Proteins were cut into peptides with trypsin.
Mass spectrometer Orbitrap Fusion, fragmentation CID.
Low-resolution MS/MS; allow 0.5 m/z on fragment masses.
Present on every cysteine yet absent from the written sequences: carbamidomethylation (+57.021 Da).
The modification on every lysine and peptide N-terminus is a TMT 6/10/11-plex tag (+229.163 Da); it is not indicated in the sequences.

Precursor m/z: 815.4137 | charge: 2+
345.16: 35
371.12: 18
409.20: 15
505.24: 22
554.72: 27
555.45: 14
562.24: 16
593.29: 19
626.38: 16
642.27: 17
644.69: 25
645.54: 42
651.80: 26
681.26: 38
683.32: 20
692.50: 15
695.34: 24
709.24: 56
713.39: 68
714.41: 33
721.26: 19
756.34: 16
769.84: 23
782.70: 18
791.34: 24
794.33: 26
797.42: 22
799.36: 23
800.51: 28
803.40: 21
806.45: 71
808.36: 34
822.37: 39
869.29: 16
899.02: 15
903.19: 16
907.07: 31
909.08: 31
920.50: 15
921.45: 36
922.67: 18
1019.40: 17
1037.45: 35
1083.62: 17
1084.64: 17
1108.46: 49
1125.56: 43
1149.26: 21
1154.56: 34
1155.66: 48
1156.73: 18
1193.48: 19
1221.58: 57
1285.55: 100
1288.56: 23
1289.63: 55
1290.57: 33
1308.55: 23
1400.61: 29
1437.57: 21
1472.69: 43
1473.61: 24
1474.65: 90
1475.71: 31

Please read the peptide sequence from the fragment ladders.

Taking the precursor at m/z 815.4137 with its charge of 2+, we get a neutral mass of 1628.813 Da.

Here is the y series, read from the C-terminus and starting from water plus a proton (19.018):
y(n) 409.20: +390.18 = an open gap
y(n) 593.29: +184.09 = a gap that could be A + L/I, or P + S
y(n) 721.26: +127.97 = Q
y(n) 808.36: +87.10 = S
y(n) 921.45: +113.09 = L/I
y(n) 1125.56: +204.11 = a gap that could be F + G, or G + M(+15.99)
y(n) 1285.55: +159.99 = C(+57.02)
Mass difference, last y ion to MH+: 344.27 = D with the terminal +229.16

b series, reading in from the N-terminus, initial value a proton (1.007):
b1 345.16: +344.15 = D with the terminal +229.16
b3 562.24: +217.08 = a gap that could be C(+57.02) + G
b4 709.24: +147.00 = F
b5 822.37: +113.13 = L/I
b7 1037.45: +215.08 = a gap that could be N + T, or Q + S
b8 1108.46: +71.01 = A
b9 1221.58: +113.12 = L/I
b10 1308.55: +86.97 = S
Mass difference, last b ion to MH+ minus H2O: 303.26 = a gap that could be F + R, or M(+15.99) + R

b 562.24 plus y 1125.56 differs from the neutral mass plus two protons by 56.97 = G

The steps fix DCGFLSQALS(303.26 Da), where a mass stands for residues that they leave open. Mass does not tell L from I, so L stands for either.

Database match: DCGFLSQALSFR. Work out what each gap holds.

FR weighs 303.170, for the gap of 303.26.
Its calculated mass is 1628.818 Da, and the precursor gives 1628.813.

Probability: 99%
Marked peaks: {"b1": 345.16, "y3": 409.20, "b2 or y4-NH3": 505.24, "b3": 562.24, "y5": 593.29, "a4": 681.26, "b4": 709.24, "y6": 721.26, "y7-NH3": 791.34, "a5": 794.33, "precursor-H2O(2+)": 806.45, "y7": 808.36, "b5": 822.37, "y8": 921.45, "b7-H2O": 1019.40, "b7": 1037.45, "b8": 1108.46, "y10": 1125.56, "b9": 1221.58, "y11": 1285.55, "b10": 1308.55, "b11-H2O": 1437.57}